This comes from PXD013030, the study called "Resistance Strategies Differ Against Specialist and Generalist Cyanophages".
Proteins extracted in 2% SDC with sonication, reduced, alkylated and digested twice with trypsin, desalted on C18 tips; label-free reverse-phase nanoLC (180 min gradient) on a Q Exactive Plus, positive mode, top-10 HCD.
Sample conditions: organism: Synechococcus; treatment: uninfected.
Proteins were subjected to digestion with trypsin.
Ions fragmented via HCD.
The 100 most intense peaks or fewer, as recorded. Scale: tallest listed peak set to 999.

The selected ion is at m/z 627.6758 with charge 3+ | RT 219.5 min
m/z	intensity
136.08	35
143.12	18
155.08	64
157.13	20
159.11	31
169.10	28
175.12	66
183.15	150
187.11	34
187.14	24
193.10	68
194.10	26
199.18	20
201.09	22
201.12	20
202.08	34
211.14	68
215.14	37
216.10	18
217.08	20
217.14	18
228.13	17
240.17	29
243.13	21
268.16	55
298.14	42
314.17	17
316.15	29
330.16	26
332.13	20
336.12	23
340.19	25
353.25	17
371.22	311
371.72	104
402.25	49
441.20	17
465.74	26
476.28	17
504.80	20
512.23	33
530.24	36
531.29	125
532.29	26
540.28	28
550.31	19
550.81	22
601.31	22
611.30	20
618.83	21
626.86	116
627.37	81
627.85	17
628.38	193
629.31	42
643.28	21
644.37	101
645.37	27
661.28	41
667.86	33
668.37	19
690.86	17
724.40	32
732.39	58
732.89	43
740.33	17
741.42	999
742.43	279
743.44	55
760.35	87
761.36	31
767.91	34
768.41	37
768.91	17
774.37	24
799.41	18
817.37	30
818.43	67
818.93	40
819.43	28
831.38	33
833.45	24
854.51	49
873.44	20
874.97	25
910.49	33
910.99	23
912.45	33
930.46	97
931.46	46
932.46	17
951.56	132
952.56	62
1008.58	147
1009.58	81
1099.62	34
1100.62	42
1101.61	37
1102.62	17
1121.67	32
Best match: VSEIEAMLGPLPLEVQR (near certain)
Modifications: none
Elemental formula: C83H141N21O26S
Calculated mass: 1880.0077 Da
Intensity explained: 67%
Bond coverage: 12 of 16
Order not fixed by the main ion series: V1-S2, I4-A6, V15-Q16
Assigned peaks: internal GP 155.08, a2 159.11, b2-H2O 169.10, y1 175.12, internal PL-CO 183.15, b2 187.11, internal EA 201.09, internal PL 211.14, internal EI-CO 215.14, internal SE 217.08, internal VQ 228.13, internal EI 243.13, internal LGP 268.16, b3-H2O 298.14, internal IEA 314.17, b3 316.15, internal SEI 330.16, internal EAM 332.13, internal PLE 340.19, y6^2+ 371.22, y6^2+ M+1 371.72, y3 402.25, y8^2+ 476.28, y9^2+ 504.80, y4 531.29, y4 M+1 532.29, b6-H2O 611.30, b6 629.31, y5 644.37, y6-NH3 724.40, y6 741.42, y6 M+1 742.43, y6 M+2 743.44, b7 760.35, b7 M+1 761.36, y7 854.51, b8 873.44, b9-H2O 912.45, b9 930.46, b9 M+1 931.46, b9 M+2 932.46, y8 951.56, y8 M+1 952.56, y9 1008.58, y9 M+1 1009.58, y10 1121.67